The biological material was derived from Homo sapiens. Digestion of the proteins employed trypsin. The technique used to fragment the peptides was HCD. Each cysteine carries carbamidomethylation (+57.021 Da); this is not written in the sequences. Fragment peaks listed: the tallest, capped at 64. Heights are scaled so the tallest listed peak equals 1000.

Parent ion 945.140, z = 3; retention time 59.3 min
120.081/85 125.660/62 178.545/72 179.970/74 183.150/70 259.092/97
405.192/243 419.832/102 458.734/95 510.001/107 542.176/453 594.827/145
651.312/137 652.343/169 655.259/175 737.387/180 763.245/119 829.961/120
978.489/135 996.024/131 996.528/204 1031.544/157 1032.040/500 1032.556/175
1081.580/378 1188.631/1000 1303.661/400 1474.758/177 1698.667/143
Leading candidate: EEEDGLVAWFALGIDPIAAEEFKQR (prob. 0.90)
Formula: C129H193N31O41 | Calculated monoisotopic mass: 2832.3970 Da | From protein: NAD-capped RNA hydrolase NUDT12 (NUDT12, Q9BQG2) | Measured neutral mass: 2832.398 Da | Stretches of unproven order: E3-V7, W9-L12, G13-I14, P16-I17, A18-R25
Explained peaks:
120.08 → imm. F
259.09 → b(2)
405.19 → int AWF
542.18 → b(5)-H2O
594.83 → y(10)++
652.34 → y(11)++
655.26 → b(6)-H2O
737.39 → y(13)++
978.49 → y(8)
996.02 → y(17)++
996.53 → y(17)++ isotope
1031.54 → y(18)++
1188.63 → y(10)
1303.66 → y(11)